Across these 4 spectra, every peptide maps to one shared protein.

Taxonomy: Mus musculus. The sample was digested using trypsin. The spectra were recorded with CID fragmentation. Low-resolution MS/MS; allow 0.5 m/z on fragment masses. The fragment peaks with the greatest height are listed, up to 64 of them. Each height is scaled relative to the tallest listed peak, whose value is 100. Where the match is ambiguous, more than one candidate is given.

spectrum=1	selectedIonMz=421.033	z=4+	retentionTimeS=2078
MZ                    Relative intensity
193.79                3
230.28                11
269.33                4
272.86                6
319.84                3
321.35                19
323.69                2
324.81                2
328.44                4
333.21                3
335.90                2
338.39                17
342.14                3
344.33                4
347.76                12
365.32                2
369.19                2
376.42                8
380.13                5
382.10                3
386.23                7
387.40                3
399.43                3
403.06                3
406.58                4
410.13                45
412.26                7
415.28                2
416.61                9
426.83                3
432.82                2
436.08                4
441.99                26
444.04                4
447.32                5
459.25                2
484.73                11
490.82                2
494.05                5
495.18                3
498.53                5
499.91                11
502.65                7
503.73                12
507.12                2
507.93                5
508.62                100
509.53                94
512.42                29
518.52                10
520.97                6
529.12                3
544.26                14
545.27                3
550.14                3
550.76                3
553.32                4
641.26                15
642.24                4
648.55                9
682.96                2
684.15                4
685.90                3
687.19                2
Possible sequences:
* (+229.16)-RPVTK(+229.16)PPAK(+229.16) (high)
Peak annotations: 447.32 -> y2 | 544.26 -> y3 | 641.26 -> y4 | 321.35 -> y4 2+ | 499.91 -> y5 2+ | 648.55 -> y8 2+ | 386.23 -> b1 | 347.76 -> b5 3+ | 416.61 -> parent-H2O 4+ | 545.27 -> y3 isotope | 642.24 -> y4 isotope

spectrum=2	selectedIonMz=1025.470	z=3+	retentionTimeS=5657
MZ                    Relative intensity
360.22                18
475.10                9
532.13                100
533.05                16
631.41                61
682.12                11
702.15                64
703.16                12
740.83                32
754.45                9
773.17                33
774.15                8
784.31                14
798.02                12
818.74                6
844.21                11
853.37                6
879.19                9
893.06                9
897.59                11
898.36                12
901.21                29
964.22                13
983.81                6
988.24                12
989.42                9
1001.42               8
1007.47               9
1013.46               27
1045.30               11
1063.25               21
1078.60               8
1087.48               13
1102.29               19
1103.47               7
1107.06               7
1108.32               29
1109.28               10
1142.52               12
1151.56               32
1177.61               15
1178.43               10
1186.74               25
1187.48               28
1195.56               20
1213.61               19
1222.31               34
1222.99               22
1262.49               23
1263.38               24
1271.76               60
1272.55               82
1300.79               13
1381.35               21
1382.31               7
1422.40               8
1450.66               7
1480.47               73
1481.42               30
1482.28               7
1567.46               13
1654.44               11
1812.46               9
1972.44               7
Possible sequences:
* (+229.16)-LYDEETQSWVSSSAC(+57.02)GGSGAAAVGDQGR (high)
Peak annotations: 360.22 -> y3 | 475.10 -> y4 | 532.13 -> y5 | 702.15 -> y7 | 773.17 -> y8 | 844.21 -> y9 | 901.21 -> y10 | 988.24 -> y11 | 1045.30 -> y12 | 1102.29 -> y13 | 1262.49 -> y14 | 754.45 -> y17 2+ | 798.02 -> y18 2+ | 983.81 -> y21 2+ | 879.19 -> b5 | 1108.32 -> b7 | 1195.56 -> b8 | 1381.35 -> b9 | 1480.47 -> b10 | 740.83 -> b10 2+ | 1567.46 -> b11 | 784.31 -> b11 2+ | 1654.44 -> b12 | 1812.46 -> b14 | 1972.44 -> b15 | 1087.48 -> b18 2+ | 1151.56 -> b20 2+ | 1187.48 -> b21 2+ | 1222.31 -> b22 2+ | 1272.55 -> b23 2+ | 1300.79 -> b24 2+ | 1422.40 -> b26 2+ | 1450.66 -> b27 2+ | 1107.06 -> b19-H2O 2+ | 1142.52 -> b20-H2O 2+ | 1213.61 -> b22-H2O 2+ | 631.41 -> y14 2+ or y6 | 533.05 -> y5 isotope | 703.16 -> y7 isotope | 774.15 -> y8 isotope | 989.42 -> y11 isotope | 1103.47 -> y13 isotope | 1109.28 -> b7 isotope | 1382.31 -> b9 isotope | 1481.42 -> b10 isotope

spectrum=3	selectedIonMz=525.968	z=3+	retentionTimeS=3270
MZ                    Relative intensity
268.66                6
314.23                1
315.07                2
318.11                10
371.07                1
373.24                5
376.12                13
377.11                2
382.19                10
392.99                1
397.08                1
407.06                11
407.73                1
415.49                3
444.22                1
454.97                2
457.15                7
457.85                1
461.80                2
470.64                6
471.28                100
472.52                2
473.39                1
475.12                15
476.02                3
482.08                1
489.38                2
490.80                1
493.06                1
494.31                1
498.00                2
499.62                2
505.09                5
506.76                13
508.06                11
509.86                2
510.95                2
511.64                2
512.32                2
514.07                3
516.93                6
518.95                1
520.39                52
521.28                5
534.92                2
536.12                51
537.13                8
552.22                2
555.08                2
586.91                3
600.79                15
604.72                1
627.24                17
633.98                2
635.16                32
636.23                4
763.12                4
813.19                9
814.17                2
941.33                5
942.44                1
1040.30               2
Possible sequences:
* (+229.16)-HFLWQVC(+57.02)K(+229.16) (high)
Peak annotations: 376.12 -> y1 | 536.12 -> y2 | 268.66 -> y2 2+ | 635.16 -> y3 | 318.11 -> y3 2+ | 382.19 -> y4 2+ | 475.12 -> y5 2+ | 514.07 -> b2 | 627.24 -> b3 | 813.19 -> b4 | 407.06 -> b4 2+ | 941.33 -> b5 | 471.28 -> b5 2+ | 1040.30 -> b6 | 600.79 -> b7 2+ | 377.11 -> y1 isotope | 537.13 -> y2 isotope | 636.23 -> y3 isotope | 814.17 -> b4 isotope | 942.44 -> b5 isotope

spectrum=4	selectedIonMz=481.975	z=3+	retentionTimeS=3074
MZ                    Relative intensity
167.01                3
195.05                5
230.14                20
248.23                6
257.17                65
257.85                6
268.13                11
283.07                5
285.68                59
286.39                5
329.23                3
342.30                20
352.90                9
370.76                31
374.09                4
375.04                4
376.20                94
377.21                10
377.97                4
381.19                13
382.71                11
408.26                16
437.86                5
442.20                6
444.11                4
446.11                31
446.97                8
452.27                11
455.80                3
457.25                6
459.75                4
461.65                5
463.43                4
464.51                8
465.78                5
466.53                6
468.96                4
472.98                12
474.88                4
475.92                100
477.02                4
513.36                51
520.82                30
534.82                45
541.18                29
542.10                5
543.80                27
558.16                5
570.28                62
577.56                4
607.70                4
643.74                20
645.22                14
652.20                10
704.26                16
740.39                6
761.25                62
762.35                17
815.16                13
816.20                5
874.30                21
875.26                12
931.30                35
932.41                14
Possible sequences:
* (+229.16)-VLVYGLGHK(+229.16) (high)
Peak annotations: 376.20 -> y1 | 257.17 -> y2 2+ | 570.28 -> y3 | 285.68 -> y3 2+ | 342.30 -> y4 2+ | 740.39 -> y5 | 370.76 -> y5 2+ | 452.27 -> y6 2+ | 558.16 -> y8 2+ | 442.20 -> b2 | 541.18 -> b3 | 704.26 -> b4 | 352.90 -> b4 2+ | 761.25 -> b5 | 381.19 -> b5 2+ | 874.30 -> b6 | 931.30 -> b7 | 534.82 -> b8 2+ | 513.36 -> a3 or y2 | 475.92 -> parent-H2O 3+ | 377.21 -> y1 isotope | 542.10 -> b3 isotope | 762.35 -> b5 isotope | 875.26 -> b6 isotope | 932.41 -> b7 isotope

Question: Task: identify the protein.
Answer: HECT domain E3 ubiquitin protein ligase 4 (Hectd4, E9Q2E4).